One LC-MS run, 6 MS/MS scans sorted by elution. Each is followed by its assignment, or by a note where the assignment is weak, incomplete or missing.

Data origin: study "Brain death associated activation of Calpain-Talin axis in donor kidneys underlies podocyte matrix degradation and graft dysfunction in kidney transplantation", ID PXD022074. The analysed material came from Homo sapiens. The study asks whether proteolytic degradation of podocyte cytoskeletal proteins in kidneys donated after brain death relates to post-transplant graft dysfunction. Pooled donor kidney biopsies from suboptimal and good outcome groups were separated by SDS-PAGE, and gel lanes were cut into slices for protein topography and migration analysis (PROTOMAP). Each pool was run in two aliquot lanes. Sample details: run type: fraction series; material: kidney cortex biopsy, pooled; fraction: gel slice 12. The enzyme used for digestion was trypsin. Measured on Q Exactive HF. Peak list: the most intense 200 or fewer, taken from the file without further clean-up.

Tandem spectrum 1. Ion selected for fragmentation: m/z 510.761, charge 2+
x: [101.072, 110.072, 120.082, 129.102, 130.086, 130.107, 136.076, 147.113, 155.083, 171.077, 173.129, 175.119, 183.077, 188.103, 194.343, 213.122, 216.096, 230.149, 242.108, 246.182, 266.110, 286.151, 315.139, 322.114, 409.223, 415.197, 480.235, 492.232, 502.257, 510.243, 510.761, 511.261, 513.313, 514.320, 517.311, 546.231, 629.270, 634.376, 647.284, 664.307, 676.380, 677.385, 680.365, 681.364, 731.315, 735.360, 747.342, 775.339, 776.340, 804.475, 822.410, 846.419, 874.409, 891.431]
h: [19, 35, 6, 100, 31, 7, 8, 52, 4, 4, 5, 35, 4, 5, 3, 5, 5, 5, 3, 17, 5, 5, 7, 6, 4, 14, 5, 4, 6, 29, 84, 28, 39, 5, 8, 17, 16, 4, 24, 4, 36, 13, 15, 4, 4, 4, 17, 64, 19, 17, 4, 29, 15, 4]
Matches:
1. (ac)-RSEMTQVK | 85%
Annotation: 129.102 y1-18; 510.761 precursor(2+); 775.339 b6; 147.113 y1; 130.086 y1-17; 846.419 a7; 511.261 precursor(2+) M+1; 647.284 b5; 776.340 b6 M+1; 101.072 Q immonium; 747.342 a6; 246.182 y2; 546.231 b4; 629.270 b5-18; 874.409 b7; 415.197 b3; 315.139 b5-18(2+); 130.107 y1-18 M+1; 502.257 precursor-17(2+); 286.151 b2; 822.410 y7; 735.360 y6

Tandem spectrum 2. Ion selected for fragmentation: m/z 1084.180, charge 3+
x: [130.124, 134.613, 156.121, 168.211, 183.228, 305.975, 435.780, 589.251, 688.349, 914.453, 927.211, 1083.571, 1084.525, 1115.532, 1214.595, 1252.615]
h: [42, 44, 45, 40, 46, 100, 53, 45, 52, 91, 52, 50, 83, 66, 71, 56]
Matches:
1. ASDESVLSM(ox)HKVC(cam)EAGGLFVNSPEEPSLSR via the M+2 peak | 60%
Annotation: 914.453 y8; 1214.595 y11; 1115.532 y10; 688.349 y6; 589.251 b6

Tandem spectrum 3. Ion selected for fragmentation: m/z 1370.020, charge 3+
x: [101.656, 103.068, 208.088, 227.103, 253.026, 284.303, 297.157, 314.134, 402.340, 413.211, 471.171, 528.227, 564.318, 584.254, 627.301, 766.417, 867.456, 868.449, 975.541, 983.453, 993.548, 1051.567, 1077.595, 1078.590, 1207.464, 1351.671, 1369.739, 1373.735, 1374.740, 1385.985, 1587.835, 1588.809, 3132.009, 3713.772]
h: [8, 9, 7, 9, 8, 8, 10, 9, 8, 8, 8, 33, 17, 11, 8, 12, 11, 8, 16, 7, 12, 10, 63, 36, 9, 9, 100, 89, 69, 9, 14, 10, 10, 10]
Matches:
1. EILHAMGKIPEDEIWQSEPESVDVPAQPITTTFLER via the M+2 peak | 55%
Annotation: 1373.735 y12; 1374.740 y12 M+1; 1077.595 y9; 1078.590 y9 M+1; 528.227 int(PESVD); 564.318 b5; 975.541 b9-18; 1587.835 y14; 993.548 b9; 766.417 y6; 867.456 y7; 584.254 int(PEDEI); 297.157 int(PAQ); 227.103 int(PE); 314.134 int(SEP); 627.301 int(PESVDV); 471.171 int(PEDE)

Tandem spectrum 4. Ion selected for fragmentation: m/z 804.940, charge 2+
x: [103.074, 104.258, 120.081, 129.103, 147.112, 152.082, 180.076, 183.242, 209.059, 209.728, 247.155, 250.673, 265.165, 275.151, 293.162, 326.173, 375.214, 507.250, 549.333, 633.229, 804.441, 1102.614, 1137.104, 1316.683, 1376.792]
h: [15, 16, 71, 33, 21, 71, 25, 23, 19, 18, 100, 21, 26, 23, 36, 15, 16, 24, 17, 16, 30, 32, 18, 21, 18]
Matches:
1. (ac)-HLVDPIDDLFLAAK | 35%
Annotation: 152.082 a1; 120.081 F immonium; 293.162 b2; 129.103 y1-18; 1102.614 y10; 265.165 a2; 180.076 b1; 507.250 b4; 275.151 b2-18; 147.112 y1; 1316.683 y12; 549.333 y5

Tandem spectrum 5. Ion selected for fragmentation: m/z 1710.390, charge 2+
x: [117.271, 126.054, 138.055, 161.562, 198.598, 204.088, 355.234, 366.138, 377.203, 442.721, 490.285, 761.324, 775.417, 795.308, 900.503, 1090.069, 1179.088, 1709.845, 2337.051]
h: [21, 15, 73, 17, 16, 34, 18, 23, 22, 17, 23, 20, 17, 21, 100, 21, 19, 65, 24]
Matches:
1. ILQMEEEYIQQLC(cam)EDIIQLKPDVVITEK via the M+2 peak | 55%
Annotation: 900.503 y8; 490.285 y4; 377.203 y3; 355.234 b3

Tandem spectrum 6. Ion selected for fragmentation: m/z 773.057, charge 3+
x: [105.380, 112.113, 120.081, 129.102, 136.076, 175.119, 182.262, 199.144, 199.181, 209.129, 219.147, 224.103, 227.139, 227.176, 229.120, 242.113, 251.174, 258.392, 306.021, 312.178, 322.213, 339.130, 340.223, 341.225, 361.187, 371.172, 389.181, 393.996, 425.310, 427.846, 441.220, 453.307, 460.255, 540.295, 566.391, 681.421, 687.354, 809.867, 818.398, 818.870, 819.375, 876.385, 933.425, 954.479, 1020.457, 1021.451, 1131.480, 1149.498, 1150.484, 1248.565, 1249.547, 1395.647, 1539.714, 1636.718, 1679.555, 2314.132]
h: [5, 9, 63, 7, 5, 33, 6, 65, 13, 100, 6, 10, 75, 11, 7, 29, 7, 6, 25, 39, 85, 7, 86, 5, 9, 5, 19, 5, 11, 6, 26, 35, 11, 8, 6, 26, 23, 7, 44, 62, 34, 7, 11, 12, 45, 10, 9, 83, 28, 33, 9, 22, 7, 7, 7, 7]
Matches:
1. (+26)-ISLLLDPGSFVESDMFVEHR | 90%
Annotation: 209.129 b2-18; 340.223 b3; 322.213 b3-18; 1149.498 y9; 227.139 b2; 199.144 a2; 120.081 F immonium; 818.870 y14(2+); 1020.457 y8; 818.398 y6; 312.178 y2; 453.307 b4; 819.375 y14(2+) M+1; 1248.565 y10; 175.119 y1; 242.113 int(PGS); 681.421 b6; 441.220 y3; 687.354 y5; 1395.647 y11; 389.181 int(PGSF); 199.181 int(LL-28); 425.310 a4; 227.176 int(LL); 933.425 y7; 224.103 int(PGS-18); 1021.451 y8 M+1; 112.113 a1; 1131.480 y9-18; 229.120 int(LD); 876.385 y15(2+); 809.867 y14-18(2+); 566.391 b5; 341.225 b3 M+1